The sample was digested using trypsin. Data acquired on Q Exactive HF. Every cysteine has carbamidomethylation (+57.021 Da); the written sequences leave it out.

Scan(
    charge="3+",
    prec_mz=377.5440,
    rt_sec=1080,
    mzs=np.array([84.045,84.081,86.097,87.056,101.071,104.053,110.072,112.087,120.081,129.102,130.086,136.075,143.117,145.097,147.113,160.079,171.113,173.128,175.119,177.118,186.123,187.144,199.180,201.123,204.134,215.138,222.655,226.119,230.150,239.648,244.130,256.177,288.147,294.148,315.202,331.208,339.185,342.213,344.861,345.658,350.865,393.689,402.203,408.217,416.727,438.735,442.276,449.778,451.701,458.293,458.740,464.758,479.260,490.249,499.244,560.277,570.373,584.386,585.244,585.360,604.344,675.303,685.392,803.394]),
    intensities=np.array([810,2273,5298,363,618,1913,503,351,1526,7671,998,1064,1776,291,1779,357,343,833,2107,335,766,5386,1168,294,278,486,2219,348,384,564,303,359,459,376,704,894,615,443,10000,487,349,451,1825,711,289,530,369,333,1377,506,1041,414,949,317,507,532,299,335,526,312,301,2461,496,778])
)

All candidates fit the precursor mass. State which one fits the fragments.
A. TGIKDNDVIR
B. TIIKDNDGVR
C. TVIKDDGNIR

B; TIIKDNDGVR.

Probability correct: 99%
Marked peaks: 84.081 immonium K-17, 86.097 immonium L/I, 87.056 immonium N, 112.087 immonium R-17, 175.119 y1, 187.144 a2, 215.138 b2, 256.177 y2-18, 331.208 y3, 393.689 y7-17^2+, 402.203 y7^2+, 458.740 y8^2+, 560.277 y5, 675.303 y6, 685.392 b6, 803.394 y7